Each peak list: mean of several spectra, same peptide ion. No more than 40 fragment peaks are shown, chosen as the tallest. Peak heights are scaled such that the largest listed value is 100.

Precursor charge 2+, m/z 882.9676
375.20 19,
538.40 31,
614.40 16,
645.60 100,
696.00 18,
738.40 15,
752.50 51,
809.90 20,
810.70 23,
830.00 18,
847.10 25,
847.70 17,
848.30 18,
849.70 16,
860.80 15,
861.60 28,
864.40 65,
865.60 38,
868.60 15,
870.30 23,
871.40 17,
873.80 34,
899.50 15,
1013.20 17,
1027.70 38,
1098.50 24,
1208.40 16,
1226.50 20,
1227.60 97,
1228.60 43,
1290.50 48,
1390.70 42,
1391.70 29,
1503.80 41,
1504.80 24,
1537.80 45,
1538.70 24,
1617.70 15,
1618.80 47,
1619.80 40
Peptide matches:
* ARPITGGVFQAEYLDK 0.99
PTMs: none
Organism: Schizosaccharomyces pombe
Order not shown by the fragments: P3-T5, G6-V8
Annotation: y3 375.20, y4 538.40, y6 738.40, y8 1013.20, y11 1226.50, y14 1537.80, y15^2 847.70, b8 752.50, b9 899.50, b10 1027.70, b11 1098.50, b12 1227.60, b13 1390.70, b13^2 696.00, b14 1503.80, b15 1618.80, b15^2 809.90, precursor-18^2 873.80, b12 isotope 1228.60, b13 isotope 1391.70, b14 isotope 1504.80, y14 isotope 1538.70, b15 isotope 1619.80

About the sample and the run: The analysed material came from Schizosaccharomyces pombe. Fragmentation method: CID. The fragment scans are low resolution (about ±0.5 m/z).